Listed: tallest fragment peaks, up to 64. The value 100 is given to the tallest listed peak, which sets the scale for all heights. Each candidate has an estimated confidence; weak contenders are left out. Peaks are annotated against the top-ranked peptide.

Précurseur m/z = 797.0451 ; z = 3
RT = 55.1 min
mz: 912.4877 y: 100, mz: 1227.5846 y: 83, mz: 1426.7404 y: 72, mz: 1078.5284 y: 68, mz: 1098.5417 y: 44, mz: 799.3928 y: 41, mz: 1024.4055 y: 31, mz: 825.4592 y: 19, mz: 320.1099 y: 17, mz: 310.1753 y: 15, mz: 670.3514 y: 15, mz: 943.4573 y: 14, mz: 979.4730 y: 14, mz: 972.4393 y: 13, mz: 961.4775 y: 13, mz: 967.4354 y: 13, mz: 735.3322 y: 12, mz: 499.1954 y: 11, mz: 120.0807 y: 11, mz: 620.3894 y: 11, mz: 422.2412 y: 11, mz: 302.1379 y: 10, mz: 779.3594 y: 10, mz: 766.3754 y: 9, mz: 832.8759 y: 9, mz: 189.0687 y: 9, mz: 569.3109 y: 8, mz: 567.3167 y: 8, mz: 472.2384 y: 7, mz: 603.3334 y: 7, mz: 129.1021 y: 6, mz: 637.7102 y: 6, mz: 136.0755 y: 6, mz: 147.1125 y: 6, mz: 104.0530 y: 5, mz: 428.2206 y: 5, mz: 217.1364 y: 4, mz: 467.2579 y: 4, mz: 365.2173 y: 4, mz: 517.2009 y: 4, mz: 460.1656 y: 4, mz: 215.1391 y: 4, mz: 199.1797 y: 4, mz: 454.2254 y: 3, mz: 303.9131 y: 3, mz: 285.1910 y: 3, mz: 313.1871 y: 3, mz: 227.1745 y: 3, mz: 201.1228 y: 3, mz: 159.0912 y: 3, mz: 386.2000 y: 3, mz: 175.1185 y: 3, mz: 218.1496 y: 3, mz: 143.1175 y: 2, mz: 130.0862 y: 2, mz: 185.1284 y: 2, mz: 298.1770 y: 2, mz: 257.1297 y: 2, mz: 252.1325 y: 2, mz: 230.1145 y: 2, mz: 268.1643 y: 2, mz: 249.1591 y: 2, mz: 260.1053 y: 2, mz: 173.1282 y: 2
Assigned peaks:
| m/z | ion |
|---|---|
| 147.11 | y1 |
| 218.15 | y2 |
| 365.22 | y3 |
| 422.24 | y4 |
| 569.31 | y5 |
| 670.35 | y6 |
| 799.39 | y7 |
| 912.49 | y8 |
| 1098.54 | y9 |
| 1227.58 | y10 |
| 1426.74 | y12 |
| 943.46 | y16++ |
| 189.07 | b2 |
| 320.11 | b3 |
| 129.10 | y1-H2O |
| 130.09 | y1-NH3 |
| 201.12 | y2-NH3 |
| 185.13 | int(LA) |
| 386.20 | int(LASN) |
| 460.17 | int(SNEE) |
| 104.05 | immonium M |
| 120.08 | immonium F |
| 159.09 | immonium W |
Match: MGMLASNEEAKEWIETFGFAK
Confidence in the match: very strong
Other candidates: n/a
Mods: none; Monoisotopic mass: 2388.1130 Da; Precursor error: +0.2 ppm; Cleavages seen: 14 of 20; Observed mass: 2388.113 Da; Peptide ends: one end was not made by the enzyme; Order not fixed by the main ion series: M1-G2, L4-A5, S6-E9, A10-K11

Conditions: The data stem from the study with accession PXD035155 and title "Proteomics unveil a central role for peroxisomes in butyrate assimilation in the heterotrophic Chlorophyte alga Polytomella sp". The sample was obtained from Polytomella sp. SAG 198.80. Digestion protease: trypsin. The peptides were measured on Q Exactive HF.